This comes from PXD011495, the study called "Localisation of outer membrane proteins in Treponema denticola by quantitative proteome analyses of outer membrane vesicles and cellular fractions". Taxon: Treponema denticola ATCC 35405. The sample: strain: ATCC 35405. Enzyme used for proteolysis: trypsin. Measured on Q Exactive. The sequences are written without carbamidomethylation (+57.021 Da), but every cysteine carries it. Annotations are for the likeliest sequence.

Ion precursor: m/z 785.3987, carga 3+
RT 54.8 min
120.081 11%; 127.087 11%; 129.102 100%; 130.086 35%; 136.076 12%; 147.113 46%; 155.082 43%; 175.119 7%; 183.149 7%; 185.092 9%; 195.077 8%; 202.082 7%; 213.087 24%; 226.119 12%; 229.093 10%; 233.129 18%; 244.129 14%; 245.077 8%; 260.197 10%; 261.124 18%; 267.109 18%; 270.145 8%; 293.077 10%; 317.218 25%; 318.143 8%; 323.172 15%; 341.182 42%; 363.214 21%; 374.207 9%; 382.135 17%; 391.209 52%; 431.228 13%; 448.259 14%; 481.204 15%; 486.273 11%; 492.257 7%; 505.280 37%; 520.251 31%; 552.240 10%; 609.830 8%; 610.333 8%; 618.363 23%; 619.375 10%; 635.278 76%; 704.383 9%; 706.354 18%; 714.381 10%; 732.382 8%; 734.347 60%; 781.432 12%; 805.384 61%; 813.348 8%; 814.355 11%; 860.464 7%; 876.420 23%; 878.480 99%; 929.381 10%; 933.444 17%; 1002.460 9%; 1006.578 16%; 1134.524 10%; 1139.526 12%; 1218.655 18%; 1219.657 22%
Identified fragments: nothing assigned
Match: no peptide assigned
Measured neutral mass: 2353.174 Da